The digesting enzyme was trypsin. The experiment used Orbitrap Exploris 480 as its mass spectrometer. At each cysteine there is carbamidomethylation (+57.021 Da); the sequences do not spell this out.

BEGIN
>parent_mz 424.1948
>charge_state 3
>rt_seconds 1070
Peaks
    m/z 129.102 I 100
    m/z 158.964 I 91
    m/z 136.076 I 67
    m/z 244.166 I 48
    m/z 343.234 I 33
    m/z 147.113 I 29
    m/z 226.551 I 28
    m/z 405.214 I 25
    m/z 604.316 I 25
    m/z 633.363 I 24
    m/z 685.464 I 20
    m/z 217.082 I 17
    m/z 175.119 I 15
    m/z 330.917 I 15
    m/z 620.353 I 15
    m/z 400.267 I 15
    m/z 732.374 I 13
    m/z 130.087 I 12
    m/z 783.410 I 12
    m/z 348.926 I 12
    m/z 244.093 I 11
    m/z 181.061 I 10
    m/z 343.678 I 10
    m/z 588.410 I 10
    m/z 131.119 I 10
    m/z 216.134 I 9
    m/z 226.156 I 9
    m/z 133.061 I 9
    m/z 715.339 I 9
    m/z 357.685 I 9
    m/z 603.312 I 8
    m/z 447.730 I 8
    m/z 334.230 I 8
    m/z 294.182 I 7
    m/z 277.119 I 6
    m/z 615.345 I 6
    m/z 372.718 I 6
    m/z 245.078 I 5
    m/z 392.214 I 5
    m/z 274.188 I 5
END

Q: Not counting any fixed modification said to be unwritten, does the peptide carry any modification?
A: No modifications to list.

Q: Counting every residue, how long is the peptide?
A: The peptide is 10 residues long.

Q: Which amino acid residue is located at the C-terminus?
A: The residue is arginine (R).

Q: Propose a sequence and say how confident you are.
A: DEDQYGYPKR
Assignment confidence: almost certain

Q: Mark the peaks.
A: {"136.076": "imm(Y)", "175.119": "y(1)+", "217.082": "a(2)+", "245.078": "b(2)+", "392.214": "y(6)++", "400.267": "y(3)+", "447.730": "y(7)-NH3++", "620.353": "y(5)+", "783.410": "y(6)+"}

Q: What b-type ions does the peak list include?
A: b2.

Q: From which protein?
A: Uncharacterized protein (FOMPIDRAFT_1045684, S8FV45, Fomitopsis schrenkii), residues 47 to 56.

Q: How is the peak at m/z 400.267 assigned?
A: The peak at m/z 400.267 belongs to y(3)+, i.e. the last 3 residues (PKR), charge 1+.

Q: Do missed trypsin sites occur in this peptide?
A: After K9; 1 in total.